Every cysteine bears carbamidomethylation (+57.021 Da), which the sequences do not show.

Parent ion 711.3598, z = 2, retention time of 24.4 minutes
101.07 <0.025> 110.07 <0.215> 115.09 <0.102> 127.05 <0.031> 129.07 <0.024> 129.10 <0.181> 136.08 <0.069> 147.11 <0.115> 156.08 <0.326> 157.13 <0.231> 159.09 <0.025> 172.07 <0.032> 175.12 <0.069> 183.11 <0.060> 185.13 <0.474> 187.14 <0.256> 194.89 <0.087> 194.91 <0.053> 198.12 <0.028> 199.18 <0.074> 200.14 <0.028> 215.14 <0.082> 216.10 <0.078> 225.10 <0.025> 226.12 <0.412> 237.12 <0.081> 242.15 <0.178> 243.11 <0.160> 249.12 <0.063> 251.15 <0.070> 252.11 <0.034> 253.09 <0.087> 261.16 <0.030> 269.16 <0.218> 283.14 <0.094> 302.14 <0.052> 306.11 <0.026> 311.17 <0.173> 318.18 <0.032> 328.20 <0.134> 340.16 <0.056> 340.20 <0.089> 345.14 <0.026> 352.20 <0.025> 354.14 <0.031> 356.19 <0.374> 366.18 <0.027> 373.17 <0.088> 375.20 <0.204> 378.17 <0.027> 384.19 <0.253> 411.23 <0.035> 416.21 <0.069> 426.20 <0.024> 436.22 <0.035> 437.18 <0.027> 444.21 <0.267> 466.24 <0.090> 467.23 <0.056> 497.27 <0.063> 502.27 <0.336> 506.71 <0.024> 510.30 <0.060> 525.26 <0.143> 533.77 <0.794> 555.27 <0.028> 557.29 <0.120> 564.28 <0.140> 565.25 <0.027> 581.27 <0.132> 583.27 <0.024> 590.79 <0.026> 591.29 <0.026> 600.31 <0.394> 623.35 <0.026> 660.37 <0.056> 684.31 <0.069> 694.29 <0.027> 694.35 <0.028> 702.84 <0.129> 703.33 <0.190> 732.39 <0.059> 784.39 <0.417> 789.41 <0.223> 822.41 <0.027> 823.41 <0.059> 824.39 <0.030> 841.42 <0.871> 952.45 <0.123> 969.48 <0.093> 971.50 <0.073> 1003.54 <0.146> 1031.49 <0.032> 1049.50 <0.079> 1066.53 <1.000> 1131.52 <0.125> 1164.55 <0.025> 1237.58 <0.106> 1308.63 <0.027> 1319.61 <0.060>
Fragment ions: y11 (1066.53) | y9 (841.42) | y11^2 (533.77) | b2 (185.13) | y8 (784.39) | int(PQ) (226.12) | y6 (600.31) | b4 (356.19) | y8-NH3^2 (384.19) | a2 (157.13) | y4 (375.20) | y1-H2O (129.10) | b3 (242.15) | int(AGN) (243.11) | y11-NH3^2 (525.26) | b6-NH3 (564.28) | a4 (328.20) | y10-NH3 (952.45) | y1 (147.11) | y13 (1237.58) | int(PQG) (283.14) | y10 (969.48) | y11-NH3 (1049.50) | y9-H2O (823.41) | int(NPQ) (340.16) | int(PQGPS) (467.23) | b5-NH3 (436.22) | y3 (318.18) | int(GN) (172.07) | y2 (261.16) | y9-NH3 (824.39) | int(PQ-CO) (198.12) | y14 (1308.63) | b9 (822.41) | y12^2+i (591.29) | y12^2 (590.79) | immonium Q (101.07) | int(AG) (129.07)
Best match: IAGNPQGPSPQGGNK
Assignment confidence: 99%
Formula: C59H96N20O21
Calculated monoisotopic mass: 1420.7059 Da
Matched intensity: 59%
Bond coverage: 12 of 14
Source protein: Basic salivary proline-rich protein 1 (PRB1, P04280)
Measured neutral mass: 1420.705 Da
Order not shown by the fragments: P8-S9, P10-Q11

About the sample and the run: Source organism: Homo sapiens. Fragmentation was done with HCD.